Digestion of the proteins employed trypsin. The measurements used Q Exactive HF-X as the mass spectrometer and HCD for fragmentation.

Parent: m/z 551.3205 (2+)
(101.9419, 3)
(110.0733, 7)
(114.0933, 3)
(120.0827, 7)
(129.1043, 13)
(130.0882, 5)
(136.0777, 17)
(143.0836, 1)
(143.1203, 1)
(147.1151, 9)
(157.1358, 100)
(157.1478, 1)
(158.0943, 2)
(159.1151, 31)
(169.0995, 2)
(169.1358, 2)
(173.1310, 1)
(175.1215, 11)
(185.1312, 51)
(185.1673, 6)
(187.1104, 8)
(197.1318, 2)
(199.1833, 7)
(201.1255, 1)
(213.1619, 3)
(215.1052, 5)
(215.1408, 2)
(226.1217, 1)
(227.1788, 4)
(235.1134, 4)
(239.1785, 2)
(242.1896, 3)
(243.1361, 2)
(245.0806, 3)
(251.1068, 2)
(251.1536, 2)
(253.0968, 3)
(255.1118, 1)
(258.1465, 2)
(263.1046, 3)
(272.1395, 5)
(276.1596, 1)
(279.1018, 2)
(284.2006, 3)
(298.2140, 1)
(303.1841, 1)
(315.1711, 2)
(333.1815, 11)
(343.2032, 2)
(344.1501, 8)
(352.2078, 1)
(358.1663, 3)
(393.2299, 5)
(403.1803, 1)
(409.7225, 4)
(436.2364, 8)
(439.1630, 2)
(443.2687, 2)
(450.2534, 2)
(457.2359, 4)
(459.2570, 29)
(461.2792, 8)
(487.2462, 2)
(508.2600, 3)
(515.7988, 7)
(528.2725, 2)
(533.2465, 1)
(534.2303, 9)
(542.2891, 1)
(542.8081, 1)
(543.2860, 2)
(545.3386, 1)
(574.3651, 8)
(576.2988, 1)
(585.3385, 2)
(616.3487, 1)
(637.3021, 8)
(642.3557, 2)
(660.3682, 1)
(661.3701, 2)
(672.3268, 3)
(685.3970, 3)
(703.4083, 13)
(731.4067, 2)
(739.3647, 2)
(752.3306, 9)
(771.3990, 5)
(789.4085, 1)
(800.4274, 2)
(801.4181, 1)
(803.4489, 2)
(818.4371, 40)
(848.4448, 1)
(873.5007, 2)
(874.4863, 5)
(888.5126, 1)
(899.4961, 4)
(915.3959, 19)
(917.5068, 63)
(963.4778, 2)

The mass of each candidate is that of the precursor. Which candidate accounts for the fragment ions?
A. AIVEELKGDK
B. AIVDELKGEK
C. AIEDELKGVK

B. Ion types: b and y; matched: 9 for A, 15 for B and 5 for C.

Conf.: 0.99
Fragment ions: y1-H2O at 129.1043; y1-NH3 at 130.0882; y1 at 147.1151; a2 at 157.1358; b2 at 185.1312; internal IV-CO at 185.1673; internal VD-CO at 187.1104; internal IV at 213.1619; internal VD at 215.1052; internal EL-CO at 215.1408; internal LK at 242.1896; internal EL at 243.1361; internal DE at 245.0806; y2-H2O at 258.1465; y2 at 276.1596; b3 at 284.2006; y3-H2O at 315.1711; y3 at 333.1815; y6-H2O²⁺ at 343.2032; internal VDE at 344.1501; y6²⁺ at 352.2078; internal DEL at 358.1663; y7²⁺ at 409.7225; y4-H2O at 443.2687; y8-H2O²⁺ at 450.2534; internal IVDE at 457.2359; y8²⁺ at 459.2570; y4 at 461.2792; y9²⁺ at 515.7988; b5 at 528.2725; parent-NH3²⁺ at 542.8081; y5 at 574.3651; y6-H2O at 685.3970; y6 at 703.4083; y7-H2O at 800.4274; y7-NH3 at 801.4181; y7 at 818.4371; y8-H2O at 899.4961; y8 at 917.5068